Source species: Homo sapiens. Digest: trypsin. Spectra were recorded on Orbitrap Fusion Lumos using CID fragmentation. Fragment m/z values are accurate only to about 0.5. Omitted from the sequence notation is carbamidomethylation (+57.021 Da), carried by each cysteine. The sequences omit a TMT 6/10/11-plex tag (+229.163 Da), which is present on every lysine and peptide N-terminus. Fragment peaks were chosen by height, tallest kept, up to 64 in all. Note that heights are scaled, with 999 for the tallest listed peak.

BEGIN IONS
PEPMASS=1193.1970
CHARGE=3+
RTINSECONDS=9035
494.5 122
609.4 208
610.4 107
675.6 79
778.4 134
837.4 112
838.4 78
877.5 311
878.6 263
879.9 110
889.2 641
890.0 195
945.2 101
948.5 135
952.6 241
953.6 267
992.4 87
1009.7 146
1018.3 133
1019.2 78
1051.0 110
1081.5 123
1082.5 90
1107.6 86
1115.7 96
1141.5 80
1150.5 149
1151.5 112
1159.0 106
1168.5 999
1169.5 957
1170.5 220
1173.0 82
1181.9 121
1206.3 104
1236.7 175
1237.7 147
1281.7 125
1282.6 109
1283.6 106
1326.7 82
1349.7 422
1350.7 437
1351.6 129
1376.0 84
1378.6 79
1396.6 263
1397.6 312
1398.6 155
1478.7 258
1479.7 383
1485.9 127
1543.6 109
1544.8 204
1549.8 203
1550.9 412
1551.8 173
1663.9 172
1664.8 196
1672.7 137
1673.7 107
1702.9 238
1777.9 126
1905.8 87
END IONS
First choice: ADYQAVDDEIEANLEEFDISEDDIDDGFR
Probability: 99%
Competing matches: none found
Formula: C150[13C]4H226N35[15N]O62 | Monoisotopic mass: 3576.5743 Da | Share of listed intensity explained: 57% | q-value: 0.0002
Matched peaks:
ion	m/z
y4	494.5
y5	609.4
y5 isotope	610.4
b10++	675.6
b5	778.4
y7	837.4
y7 isotope	838.4
b6	877.5
b14++	889.2
y8	952.6
b15++	953.6
b7	992.4
b16++	1018.3
y9	1081.5
y9 isotope	1082.5
b8	1107.6
y10-H2O	1150.5
y10-H2O isotope	1151.5
y10	1168.5
b9	1236.7
b9 isotope	1237.7
y11	1281.7
y11 isotope	1282.6
b10	1349.7
y23++	1350.7
y12-H2O	1378.6
y12	1396.6
b11	1478.7
y13	1543.6
b12	1549.8
b13	1663.9
b13 isotope	1664.8
y14	1672.7
y14 isotope	1673.7
b15	1905.8